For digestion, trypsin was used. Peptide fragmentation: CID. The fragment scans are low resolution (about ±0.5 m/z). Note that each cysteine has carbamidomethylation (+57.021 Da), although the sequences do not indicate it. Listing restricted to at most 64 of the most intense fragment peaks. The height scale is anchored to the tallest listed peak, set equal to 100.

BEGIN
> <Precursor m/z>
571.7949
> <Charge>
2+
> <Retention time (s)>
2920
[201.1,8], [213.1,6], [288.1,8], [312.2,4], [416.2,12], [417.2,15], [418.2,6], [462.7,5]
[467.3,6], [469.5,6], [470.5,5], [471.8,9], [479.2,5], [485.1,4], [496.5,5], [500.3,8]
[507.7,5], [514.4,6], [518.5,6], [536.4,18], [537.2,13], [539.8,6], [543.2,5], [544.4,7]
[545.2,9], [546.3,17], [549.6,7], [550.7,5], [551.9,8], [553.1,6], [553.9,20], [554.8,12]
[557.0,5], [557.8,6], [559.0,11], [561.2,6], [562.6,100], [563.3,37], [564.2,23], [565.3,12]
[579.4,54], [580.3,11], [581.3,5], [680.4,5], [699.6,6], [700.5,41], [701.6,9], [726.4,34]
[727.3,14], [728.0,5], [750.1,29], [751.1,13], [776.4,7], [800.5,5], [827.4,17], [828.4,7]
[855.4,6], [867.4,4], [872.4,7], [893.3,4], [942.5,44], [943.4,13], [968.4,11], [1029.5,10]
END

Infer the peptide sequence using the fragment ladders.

Precursor neutral mass is 1141.575 Da (m/z 571.7949, charge state 2+).

y ions read from the C-terminal end; the starting point is water plus a proton (19.018):
y 416.2: +397.2 = residues not identified by this step
y 579.4: +163.2 = Y
y 726.4: +147.0 = F
y 827.4: +101.0 = T
y 942.5: +115.1 = D
y 1029.5: +87.0 = S
Last y -> MH+ (whole peptide): 113.1 = L/I

b ions: N-terminus first, starting mass one proton (1.007):
b2 201.1: +200.1 = perhaps A + E, or L/I + S, or T + V (order unknown)
b4 417.2: +216.1 = perhaps D + T, or E + S (order unknown)
b6 727.3: +310.1 = perhaps F + Y, or M(+15.99) + Y (order unknown)
b7 855.4: +128.1 = K/Q
b8 968.4: +113.0 = L/I
Interval from the last b ion to the full peptide (MH+ less H2O): 156.2 = R

The assignment is LSDTFYQIR, and calculation gives its mass as 1141.577 Da. The mass differences alone cannot distinguish L from I or K from Q.

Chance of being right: 99%
Annotation:
- 416.2: y3
- 579.4: y4
- 726.4: y5
- 827.4: y6
- 942.5: y7
- 471.8: y7(2+)
- 1029.5: y8
- 201.1: b2
- 417.2: b4
- 727.3: b6
- 855.4: b7
- 968.4: b8
- 546.3: b5-H2O
- 288.1: a3 or y2
- 562.6: parent-H2O(2+)
- 580.3: y4+i
- 828.4: y6+i
- 943.4: y7+i